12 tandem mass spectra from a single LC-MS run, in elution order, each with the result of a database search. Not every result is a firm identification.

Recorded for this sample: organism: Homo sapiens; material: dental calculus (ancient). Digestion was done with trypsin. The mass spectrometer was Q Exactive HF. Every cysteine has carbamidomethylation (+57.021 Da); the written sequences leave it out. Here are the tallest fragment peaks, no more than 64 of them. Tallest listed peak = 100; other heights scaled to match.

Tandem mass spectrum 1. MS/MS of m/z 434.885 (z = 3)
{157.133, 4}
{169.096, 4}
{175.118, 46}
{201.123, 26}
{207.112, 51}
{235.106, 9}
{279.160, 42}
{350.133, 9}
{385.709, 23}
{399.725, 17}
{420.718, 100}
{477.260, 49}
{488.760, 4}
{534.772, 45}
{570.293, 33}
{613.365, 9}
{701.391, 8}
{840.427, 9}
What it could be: {"YADIPAN(deam)ERPR": 0.98}
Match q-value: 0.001
What each peak is: 420.718 (y7²⁺), 207.112 (a2), 477.260 (y8²⁺), 175.118 (y1), 534.772 (y9²⁺), 279.160 (y4²⁺), 570.293 (y10²⁺), 235.106 (b2), 350.133 (b3), 840.427 (y7), 169.096 (internal PA)

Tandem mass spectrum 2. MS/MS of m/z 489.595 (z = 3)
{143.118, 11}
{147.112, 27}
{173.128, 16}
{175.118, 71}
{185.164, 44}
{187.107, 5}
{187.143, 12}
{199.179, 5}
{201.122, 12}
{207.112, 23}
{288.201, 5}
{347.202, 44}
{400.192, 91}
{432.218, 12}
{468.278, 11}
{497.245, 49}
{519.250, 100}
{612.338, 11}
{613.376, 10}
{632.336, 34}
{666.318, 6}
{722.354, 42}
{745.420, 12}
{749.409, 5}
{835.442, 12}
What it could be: {"RAGDPPQLIGN(deam)ATR": 0.98}
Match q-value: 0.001
What each peak is: 519.250 (y5), 400.192 (b4), 175.118 (y1), 497.245 (b5), 347.202 (y3), 722.354 (b7), 632.336 (y6), 745.420 (y7), 835.442 (b8)

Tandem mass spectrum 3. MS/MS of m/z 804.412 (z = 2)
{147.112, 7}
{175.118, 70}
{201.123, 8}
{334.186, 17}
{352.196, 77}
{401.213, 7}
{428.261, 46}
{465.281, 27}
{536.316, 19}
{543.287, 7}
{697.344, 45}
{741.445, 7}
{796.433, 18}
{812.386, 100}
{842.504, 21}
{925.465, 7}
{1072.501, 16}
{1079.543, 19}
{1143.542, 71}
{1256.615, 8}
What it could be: {"ITHLAM(ox)LPQ(deam)GQPER": 0.65, "ITHLAM(ox)LPQGQ(deam)PER": 0.30}
What each peak is under the best match: 812.386 (y7), 352.196 (b3), 1143.542 (y10), 175.118 (y1), 697.344 (y12²⁺), 465.281 (b4), 1079.543 (b10), 536.316 (b5), 796.433 (b7), 334.186 (b3-H2O), 1072.501 (y9), 1256.615 (y11), 925.465 (y8), 401.213 (y3)

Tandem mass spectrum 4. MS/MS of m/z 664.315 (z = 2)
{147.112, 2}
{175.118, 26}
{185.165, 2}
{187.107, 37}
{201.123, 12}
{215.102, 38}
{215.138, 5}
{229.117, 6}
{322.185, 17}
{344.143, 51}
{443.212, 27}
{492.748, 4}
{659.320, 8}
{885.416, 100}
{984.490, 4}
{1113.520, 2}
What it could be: {"N(deam)VEVPEHFAER": 0.95}
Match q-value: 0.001
What each peak is: 885.416 (y7), 344.143 (b3), 215.102 (b2), 187.107 (a2), 443.212 (b4), 175.118 (y1), 201.123 (internal VE-CO), 659.320 (y5), 229.117 (internal VE), 492.748 (y8²⁺), 984.490 (y8), 1113.520 (y9)

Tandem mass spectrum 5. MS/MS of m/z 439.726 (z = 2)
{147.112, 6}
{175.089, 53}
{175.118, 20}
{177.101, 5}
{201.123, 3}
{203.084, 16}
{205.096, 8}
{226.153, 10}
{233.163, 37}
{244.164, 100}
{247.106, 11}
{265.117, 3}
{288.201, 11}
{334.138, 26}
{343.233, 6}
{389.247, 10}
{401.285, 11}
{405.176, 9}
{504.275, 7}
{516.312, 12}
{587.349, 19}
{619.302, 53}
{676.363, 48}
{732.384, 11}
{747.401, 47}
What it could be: {"MATAN(deam)ITR": 0.98}
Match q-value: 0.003
What each peak is: 175.089 (a2), 676.363 (y6), 747.401 (y7), 175.118 (y1), 203.084 (b2), 389.247 (y3), 504.275 (y4)

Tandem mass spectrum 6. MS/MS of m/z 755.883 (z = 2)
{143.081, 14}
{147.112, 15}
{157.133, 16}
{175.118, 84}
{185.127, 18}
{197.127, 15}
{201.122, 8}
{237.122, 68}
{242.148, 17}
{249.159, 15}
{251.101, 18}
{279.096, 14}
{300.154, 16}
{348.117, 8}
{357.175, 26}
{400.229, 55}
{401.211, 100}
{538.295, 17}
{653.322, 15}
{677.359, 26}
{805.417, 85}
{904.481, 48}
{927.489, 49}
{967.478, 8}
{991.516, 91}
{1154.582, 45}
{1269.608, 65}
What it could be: {"AAVDYSVQYIPQ(deam)R": 0.90}
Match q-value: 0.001
What each peak is: 401.211 (y3), 991.516 (y8), 805.417 (y6), 175.118 (y1), 1269.608 (y10), 904.481 (y7), 1154.582 (y9), 357.175 (b4), 677.359 (y5), 251.101 (internal YS), 242.148 (b3), 279.096 (internal DY), 143.081 (b2)

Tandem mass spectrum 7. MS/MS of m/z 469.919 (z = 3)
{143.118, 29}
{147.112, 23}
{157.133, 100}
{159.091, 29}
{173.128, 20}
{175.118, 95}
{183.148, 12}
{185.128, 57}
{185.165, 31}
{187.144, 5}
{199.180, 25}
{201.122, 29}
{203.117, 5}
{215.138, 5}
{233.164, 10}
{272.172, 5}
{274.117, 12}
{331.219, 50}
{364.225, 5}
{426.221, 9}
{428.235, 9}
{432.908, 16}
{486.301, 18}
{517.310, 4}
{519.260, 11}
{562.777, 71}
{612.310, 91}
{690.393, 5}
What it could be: {"ALVSWYLEN(deam)RR": 0.98}
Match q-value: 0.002
What each peak is: 157.133 (a2), 175.118 (y1), 612.310 (y9²⁺), 562.777 (y8²⁺), 185.128 (b2), 331.219 (y2), 159.091 (immonium W), 274.117 (internal SW), 519.260 (y7²⁺), 426.221 (y6²⁺), 428.235 (y3-H2O)

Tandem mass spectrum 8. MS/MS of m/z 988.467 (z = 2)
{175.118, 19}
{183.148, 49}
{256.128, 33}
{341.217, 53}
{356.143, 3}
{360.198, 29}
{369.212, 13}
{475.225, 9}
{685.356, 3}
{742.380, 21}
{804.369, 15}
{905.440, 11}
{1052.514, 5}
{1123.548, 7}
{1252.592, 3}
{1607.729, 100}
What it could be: {"TGPIPEEEAFYGPLN(deam)NAR": 0.98}
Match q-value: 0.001
What each peak is: 1607.729 (y14), 341.217 (a4), 256.128 (b3), 360.198 (y3), 742.380 (y7), 175.118 (y1), 804.369 (y14²⁺), 369.212 (b4), 905.440 (y8), 475.225 (y4), 1123.548 (y10), 1052.514 (y9), 1252.592 (y11), 356.143 (internal PEE), 685.356 (y6)

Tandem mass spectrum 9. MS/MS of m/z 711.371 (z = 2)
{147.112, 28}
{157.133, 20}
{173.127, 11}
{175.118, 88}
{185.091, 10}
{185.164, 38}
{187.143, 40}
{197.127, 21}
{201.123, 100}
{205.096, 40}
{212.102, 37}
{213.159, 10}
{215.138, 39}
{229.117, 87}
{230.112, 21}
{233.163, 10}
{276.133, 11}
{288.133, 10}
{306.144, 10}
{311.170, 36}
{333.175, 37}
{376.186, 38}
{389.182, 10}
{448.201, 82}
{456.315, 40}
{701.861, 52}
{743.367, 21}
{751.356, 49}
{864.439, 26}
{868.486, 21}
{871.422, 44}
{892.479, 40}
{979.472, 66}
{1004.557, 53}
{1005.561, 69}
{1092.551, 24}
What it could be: {"QTVIDLGFVDGEK via the M+1 peak": 0.99}
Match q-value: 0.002
What each peak is: 448.201 (y4), 979.472 (y9), 701.861 (precursor-H2O²⁺), 751.356 (y7), 376.186 (y7²⁺), 212.102 (b2-H2O), 333.175 (y3), 311.170 (b3-H2O), 147.112 (y1), 864.439 (y8), 1092.551 (y10), 230.112 (b2)

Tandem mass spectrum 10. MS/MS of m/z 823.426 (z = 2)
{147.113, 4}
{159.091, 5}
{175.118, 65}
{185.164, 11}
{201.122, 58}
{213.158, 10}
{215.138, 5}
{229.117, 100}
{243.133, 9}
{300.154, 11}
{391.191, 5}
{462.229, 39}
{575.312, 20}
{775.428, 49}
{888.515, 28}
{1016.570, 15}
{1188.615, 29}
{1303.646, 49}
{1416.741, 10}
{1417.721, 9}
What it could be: {"VEIDGDQLSLLATDR via the M+1 peak": 0.99}
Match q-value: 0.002
What each peak is: 229.117 (b2), 175.118 (y1), 201.122 (a2), 775.428 (y7), 1303.646 (y12), 462.229 (y4), 1188.615 (y11), 888.515 (y8), 575.312 (y5), 1016.570 (y9), 243.133 (internal EI), 391.191 (y3), 215.138 (internal EI-CO)

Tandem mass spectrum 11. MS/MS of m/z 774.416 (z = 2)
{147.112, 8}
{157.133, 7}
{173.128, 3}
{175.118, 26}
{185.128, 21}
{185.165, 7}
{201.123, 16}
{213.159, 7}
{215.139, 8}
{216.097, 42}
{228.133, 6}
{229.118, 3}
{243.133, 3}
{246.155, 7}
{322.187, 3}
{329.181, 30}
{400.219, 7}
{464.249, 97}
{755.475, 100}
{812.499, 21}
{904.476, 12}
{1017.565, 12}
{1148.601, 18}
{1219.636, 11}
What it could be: {"TNLAMLQ(deam)PTIPGYK": 0.95}
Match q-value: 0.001
What each peak is: 464.249 (y4), 216.097 (b2), 329.181 (b3), 185.128 (internal LA), 1148.601 (y10), 904.476 (y8), 1017.565 (y9), 1219.636 (y11), 147.112 (y1), 215.139 (internal TI), 157.133 (internal LA-CO), 400.219 (b4), 228.133 (internal NL), 243.133 (internal LQ(deam))

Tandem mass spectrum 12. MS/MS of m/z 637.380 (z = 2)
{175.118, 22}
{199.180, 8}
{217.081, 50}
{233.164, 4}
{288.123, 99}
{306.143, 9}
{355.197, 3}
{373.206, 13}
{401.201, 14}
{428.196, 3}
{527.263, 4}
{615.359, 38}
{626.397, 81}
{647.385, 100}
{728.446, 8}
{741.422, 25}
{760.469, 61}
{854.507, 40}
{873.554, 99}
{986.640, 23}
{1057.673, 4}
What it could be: {"TN(deam)AILLPYVIR": 0.98}
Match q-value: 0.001
What each peak is: 647.385 (y5), 873.554 (y7), 760.469 (y6), 217.081 (b2), 986.640 (y8), 175.118 (y1), 401.201 (b4), 373.206 (a4), 1057.673 (y9)